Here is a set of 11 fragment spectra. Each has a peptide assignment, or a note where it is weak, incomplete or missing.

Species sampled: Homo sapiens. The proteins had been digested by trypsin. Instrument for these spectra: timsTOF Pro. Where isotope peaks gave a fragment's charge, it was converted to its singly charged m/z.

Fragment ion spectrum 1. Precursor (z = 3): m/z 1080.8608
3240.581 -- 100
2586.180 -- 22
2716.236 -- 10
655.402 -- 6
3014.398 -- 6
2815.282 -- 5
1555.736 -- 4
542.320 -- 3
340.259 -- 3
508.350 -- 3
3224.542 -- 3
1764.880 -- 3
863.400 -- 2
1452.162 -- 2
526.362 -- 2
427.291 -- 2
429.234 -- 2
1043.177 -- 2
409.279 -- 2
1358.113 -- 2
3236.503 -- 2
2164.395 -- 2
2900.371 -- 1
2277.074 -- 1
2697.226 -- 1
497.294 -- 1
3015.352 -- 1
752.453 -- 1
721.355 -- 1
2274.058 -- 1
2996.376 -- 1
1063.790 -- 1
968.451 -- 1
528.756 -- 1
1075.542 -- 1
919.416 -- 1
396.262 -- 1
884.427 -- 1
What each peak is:
3240.581 precursor
2586.180 y21
655.402 b6
3014.398 y25
1555.736 b14-H2O
340.259 b3
508.350 b5-H2O
1764.880 y14
526.362 b5
427.291 b4
429.234 internal-LSVE
409.279 b4-H2O
1358.113 y22 2+
2697.226 y22-H2O
752.453 b7
2996.376 y25-H2O
Rank 1: ILLSVEPTDQGC(cam)YPLN(deam)NHLFC(cam)KPC(cam)HVK (uncertain, 40%); alternatively ILLSVEPTDQGC(cam)YPLNN(deam)HLFC(cam)KPC(cam)HVK (uncertain, 40%)
Localization is not certain.

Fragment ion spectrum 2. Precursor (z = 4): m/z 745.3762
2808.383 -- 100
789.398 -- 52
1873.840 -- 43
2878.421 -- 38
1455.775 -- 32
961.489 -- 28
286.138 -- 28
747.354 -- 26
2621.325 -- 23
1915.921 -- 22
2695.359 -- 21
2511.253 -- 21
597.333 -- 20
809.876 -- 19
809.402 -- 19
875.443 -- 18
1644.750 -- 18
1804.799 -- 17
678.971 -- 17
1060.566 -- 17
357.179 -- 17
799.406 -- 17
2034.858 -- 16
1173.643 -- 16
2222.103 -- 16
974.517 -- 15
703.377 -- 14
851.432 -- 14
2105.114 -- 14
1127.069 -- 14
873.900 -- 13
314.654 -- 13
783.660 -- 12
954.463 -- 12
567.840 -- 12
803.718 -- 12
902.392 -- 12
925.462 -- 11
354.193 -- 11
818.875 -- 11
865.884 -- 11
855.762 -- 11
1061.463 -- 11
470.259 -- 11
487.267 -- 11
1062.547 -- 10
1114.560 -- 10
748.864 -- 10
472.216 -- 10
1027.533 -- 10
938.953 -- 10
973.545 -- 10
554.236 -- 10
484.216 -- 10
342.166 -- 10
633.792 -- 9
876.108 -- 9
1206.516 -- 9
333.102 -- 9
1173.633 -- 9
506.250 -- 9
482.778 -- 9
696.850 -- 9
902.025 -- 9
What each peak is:
2808.383 y27
789.398 y7
1455.775 y14
286.138 b3
1915.921 y18
2695.359 b27
875.443 b26 3+
1060.566 y10
357.179 b4
851.432 y16 2+
354.193 y10 3+
470.259 b5
487.267 y9 2+
973.545 y9
1173.633 y11
696.850 b14 2+
Rank 1: VADALTNAVAHVDDMPNALSALSD(-h2o)LHAHK (uncertain, 45%); alternatively VADALTNAVAHVDDMPNALSALS(-h2o)DLHAHK (uncertain, 40%)
Localization is not certain.

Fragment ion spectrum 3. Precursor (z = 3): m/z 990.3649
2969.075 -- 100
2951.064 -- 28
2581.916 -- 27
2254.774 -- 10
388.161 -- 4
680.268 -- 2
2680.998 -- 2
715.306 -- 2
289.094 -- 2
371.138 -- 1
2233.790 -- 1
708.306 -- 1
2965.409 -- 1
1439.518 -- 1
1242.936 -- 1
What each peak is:
2969.075 precursor
2581.916 y22
2254.774 y19
388.161 b3
2680.998 y23
715.306 b6
289.094 b2
371.138 b3-NH3
708.306 y6
1242.936 y21 2+
Rank 1: QC(cam)VPTEPC(cam)EDAEDDC(cam)GNDFQC(cam)STGR plus a sodium ion in place of a proton (+21.982 Da), site not determined (uncertain, 40%)

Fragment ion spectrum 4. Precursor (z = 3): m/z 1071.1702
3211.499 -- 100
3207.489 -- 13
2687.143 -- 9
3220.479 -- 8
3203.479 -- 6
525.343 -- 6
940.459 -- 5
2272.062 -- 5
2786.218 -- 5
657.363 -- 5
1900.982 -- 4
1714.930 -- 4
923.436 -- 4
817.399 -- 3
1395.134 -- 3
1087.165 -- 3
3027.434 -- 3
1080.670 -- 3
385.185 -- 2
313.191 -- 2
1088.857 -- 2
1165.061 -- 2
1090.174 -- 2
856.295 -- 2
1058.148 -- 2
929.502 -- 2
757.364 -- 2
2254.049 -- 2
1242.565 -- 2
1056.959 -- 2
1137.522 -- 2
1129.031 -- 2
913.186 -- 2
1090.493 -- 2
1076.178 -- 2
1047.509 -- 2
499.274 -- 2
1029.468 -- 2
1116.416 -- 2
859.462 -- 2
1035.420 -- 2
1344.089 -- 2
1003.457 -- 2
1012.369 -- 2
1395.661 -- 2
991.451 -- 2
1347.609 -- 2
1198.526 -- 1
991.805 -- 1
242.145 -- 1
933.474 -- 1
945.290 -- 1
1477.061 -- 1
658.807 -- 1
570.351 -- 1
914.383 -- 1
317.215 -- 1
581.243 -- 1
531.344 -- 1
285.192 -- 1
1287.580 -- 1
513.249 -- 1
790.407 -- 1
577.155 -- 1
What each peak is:
3211.499 precursor
2687.143 y24
525.343 b6
940.459 b10
2272.062 y20
2786.218 y25
657.363 y6
313.191 b4
2254.049 y20-H2O
1344.089 y24 2+
242.145 b3
285.192 a4
Rank 1: ALGALVD(-h2o)SC(cam)APGLC(cam)PDWDSWDASKPVTNAR (outside chance, 20%); alternatively ALGALVDS(-h2o)C(cam)APGLC(cam)PDWDSWDASKPVTNAR (outside chance, 15%)
Localization is not certain.

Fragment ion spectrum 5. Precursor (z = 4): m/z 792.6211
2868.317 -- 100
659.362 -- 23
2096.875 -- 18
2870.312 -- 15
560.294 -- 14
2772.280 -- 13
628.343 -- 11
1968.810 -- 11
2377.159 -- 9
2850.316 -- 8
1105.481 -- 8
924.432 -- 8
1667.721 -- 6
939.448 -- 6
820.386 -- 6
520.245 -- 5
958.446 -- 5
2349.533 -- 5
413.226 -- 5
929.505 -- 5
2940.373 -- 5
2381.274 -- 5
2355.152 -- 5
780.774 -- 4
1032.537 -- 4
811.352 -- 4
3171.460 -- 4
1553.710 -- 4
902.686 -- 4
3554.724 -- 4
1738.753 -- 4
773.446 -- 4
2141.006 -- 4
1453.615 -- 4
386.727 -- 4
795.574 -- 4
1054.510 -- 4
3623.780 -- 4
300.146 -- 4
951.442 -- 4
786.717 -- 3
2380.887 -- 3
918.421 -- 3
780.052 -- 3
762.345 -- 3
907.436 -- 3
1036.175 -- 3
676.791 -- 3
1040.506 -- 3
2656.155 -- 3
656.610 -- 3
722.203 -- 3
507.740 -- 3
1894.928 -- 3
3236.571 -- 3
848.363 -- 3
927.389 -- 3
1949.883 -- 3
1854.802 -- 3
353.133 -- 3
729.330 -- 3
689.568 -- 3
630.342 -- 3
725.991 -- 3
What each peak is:
2868.317 y25
659.362 y5
560.294 y4
2850.316 y25-H2O
924.432 y24 3+
413.226 y3
386.727 y6 2+
Rank 1: DLAPPSEPSESFQEHTVDGEN(deam)QIVFTHR (outside chance, 25%); alternatively DLAPPSEPSESFQEHTVDGENQ(deam)IVFTHR (outside chance, 10%); alternatively DLAPPSEPSESFQ(deam)EHTVDGENQIVFTHR (outside chance, 10%)
Localization is not certain.

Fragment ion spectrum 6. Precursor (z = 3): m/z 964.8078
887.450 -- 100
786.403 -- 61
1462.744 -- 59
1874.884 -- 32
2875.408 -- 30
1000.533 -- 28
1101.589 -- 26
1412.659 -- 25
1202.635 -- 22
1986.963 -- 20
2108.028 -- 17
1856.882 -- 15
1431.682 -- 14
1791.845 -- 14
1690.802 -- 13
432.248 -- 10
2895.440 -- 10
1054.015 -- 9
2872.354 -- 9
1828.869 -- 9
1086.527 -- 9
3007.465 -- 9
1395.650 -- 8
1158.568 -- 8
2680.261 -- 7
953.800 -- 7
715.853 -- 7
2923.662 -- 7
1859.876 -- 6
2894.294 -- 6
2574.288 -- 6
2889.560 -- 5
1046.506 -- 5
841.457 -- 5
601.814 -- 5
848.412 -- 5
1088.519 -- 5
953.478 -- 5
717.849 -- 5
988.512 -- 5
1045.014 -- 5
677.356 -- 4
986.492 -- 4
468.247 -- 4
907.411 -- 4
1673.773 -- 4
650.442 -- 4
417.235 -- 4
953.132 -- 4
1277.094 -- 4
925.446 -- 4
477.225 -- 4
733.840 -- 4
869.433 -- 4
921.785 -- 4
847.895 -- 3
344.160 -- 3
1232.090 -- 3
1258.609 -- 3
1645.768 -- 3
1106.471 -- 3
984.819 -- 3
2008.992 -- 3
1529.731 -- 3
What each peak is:
887.450 y8
786.403 y7
1462.744 y13
1874.884 b17-H2O
1000.533 y9
1101.589 y10
1412.659 b13-H2O
1202.635 y11
1791.845 b16
1690.802 b15
432.248 y4
1054.015 b19 2+
1158.568 b10
2680.261 y24
715.853 b13 2+
2574.288 b23
841.457 b7
601.814 y11 2+
1045.014 b19-H2O 2+
677.356 internal-PYTTIT
468.247 internal-PQEI
1673.773 b15-NH3
417.235 internal-TTIT
869.433 y8-H2O
344.160 internal-AGTN
Rank 1: IVQTYHVN(deam)MAGTNPYTTITPQEIN(deam)GK (uncertain, 55%); alternatively IVQTYHVNMAGTN(deam)PYTTITPQEIN(deam)GK (outside chance, 20%)
Localization is not certain.

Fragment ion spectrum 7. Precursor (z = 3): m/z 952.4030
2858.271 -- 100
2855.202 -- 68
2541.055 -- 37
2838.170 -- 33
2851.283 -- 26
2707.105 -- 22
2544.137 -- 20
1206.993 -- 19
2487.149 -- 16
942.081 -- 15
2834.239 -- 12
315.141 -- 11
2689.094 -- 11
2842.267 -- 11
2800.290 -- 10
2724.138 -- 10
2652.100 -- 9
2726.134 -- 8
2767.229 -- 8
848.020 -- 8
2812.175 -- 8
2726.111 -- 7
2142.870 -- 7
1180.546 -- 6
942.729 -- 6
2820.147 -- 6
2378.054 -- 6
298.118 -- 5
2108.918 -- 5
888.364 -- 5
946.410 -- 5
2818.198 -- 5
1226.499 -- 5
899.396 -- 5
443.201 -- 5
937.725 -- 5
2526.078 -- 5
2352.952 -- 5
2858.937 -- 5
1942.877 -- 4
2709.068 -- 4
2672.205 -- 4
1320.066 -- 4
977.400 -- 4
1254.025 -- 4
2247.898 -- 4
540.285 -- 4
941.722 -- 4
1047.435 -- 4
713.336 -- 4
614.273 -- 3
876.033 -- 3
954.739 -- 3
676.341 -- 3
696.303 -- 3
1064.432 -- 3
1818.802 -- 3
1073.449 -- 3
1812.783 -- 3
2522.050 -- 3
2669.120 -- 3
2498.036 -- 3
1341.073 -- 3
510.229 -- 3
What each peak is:
2855.202 precursor
2541.055 y21
1206.993 y20 2+
315.141 b2
2652.100 y22-NH3
2142.870 y17
298.118 b2-NH3
946.410 precursor-H2O 3+
443.201 b3
2709.068 b22
713.336 b6
614.273 b5
676.341 y5
696.303 b6-NH3
2669.120 y22
Rank 1: WQQGNVFSC(cam)SVM(ox)HEALHNHYTQK with a calcium ion in place of two protons (+37.947 Da); the site is not settled (uncertain, 40%)

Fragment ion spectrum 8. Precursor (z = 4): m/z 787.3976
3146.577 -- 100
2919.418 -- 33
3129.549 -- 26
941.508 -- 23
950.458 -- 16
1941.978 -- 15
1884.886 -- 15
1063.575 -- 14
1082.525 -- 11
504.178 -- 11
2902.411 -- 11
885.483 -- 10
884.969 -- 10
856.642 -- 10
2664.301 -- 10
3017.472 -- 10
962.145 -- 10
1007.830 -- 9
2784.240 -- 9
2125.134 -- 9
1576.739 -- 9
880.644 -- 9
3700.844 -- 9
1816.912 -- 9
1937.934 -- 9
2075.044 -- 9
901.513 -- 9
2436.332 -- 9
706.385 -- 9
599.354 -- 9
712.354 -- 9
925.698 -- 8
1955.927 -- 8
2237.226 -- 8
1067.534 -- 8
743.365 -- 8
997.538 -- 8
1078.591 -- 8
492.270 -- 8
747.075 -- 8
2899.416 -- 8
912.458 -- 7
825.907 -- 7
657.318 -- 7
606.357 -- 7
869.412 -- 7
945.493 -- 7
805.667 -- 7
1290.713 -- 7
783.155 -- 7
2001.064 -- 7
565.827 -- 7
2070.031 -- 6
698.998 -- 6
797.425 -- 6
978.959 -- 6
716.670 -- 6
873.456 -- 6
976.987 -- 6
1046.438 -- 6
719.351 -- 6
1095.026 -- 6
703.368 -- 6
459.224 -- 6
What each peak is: -
Rank 1: unknown

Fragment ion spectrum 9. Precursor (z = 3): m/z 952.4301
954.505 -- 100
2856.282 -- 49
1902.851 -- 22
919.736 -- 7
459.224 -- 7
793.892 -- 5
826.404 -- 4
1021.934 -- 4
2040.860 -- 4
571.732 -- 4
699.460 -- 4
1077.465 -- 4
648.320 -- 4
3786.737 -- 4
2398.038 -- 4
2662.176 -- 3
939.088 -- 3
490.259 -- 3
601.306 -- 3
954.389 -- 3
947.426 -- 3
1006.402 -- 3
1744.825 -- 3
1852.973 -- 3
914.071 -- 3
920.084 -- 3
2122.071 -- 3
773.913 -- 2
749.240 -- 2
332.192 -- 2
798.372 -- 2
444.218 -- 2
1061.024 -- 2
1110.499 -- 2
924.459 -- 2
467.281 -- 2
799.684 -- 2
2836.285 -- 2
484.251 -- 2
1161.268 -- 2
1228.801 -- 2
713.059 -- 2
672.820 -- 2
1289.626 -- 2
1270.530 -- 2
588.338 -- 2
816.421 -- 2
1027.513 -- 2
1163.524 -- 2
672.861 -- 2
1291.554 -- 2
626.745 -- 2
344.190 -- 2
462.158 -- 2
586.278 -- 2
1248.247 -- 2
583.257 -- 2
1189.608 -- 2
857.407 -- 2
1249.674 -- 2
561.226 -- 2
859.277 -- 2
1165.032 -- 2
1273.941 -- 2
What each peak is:
459.224 b4
2040.860 y20
571.732 y11 2+
1077.465 y21 2+
490.259 y5
601.306 b6
332.192 y3
1270.530 y12
1163.524 y23 2+
626.745 y12-H2O 2+
344.190 b3
857.407 b17 2+
Rank 1: VPFDAATLHTSTAMAAQHGMDDD(-h2o)GTGQK (outside chance, 10%); alternatively VPFDAATLHTSTAMAAQHGMD(-h2o)DDGTGQK (outside chance, 10%); alternatively VPFDAATLHTSTAMAAQHGMDD(-h2o)DGTGQK (outside chance, 10%)
Localization is not certain.

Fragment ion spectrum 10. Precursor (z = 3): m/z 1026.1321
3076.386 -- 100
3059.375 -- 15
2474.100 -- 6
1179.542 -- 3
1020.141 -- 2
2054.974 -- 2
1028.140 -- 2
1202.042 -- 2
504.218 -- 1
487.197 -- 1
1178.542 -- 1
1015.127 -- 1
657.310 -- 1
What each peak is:
3076.386 precursor
2474.100 y22
1020.141 precursor-H2O 3+
1202.042 y21 2+
504.218 b5
487.197 b5-NH3
1178.542 y10
657.310 b7-NH3
Rank 1: QGFGNVATNTDGKN(deam)YC(cam)GLPGEYWLGNDK (outside chance, 20%); alternatively QGFGNVATN(deam)TDGKNYC(cam)GLPGEYWLGNDK (outside chance, 20%); alternatively QGFGNVATNTDGKNYC(cam)GLPGEYWLGN(deam)DK (outside chance, 10%)
Localization is not certain.

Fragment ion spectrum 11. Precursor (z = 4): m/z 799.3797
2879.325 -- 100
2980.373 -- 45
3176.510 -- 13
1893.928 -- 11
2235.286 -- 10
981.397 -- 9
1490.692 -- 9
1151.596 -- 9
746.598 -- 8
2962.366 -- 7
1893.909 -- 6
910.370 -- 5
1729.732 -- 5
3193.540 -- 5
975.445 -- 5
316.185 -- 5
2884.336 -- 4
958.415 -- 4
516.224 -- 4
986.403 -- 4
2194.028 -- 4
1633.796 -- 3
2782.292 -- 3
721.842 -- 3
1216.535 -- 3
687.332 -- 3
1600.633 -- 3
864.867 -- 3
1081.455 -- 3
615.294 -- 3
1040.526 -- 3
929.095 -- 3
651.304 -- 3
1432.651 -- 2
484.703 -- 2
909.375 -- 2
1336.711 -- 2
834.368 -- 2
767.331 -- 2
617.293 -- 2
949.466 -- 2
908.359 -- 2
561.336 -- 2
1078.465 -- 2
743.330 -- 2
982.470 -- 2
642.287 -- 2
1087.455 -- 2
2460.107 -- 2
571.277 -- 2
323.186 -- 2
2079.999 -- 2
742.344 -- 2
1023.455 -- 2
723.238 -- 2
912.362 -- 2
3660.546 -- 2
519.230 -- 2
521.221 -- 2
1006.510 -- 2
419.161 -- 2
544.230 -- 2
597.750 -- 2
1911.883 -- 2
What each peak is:
2879.325 y25
2980.373 y26
1490.692 y26 2+
1151.596 y10
2962.366 y26-H2O
1893.909 y15
316.185 b3
2194.028 y18
1633.796 y13
2782.292 y24
651.304 b13 2+
1336.711 y11
561.336 y5
743.330 internal-PYC(cam)HK(cam)
642.287 b13-H2O 2+
2460.107 y20
323.186 internal-HK(cam)
Rank 1: TLTPGGHAEHDGQPYC(cam)HK(cam)PC(cam)YGILFGPK (outside chance, 20%); alternatively TLTPGGHAEHDGQPYC(cam)H(cam)KPC(cam)YGILFGPK (outside chance, 15%)
Localization is not certain.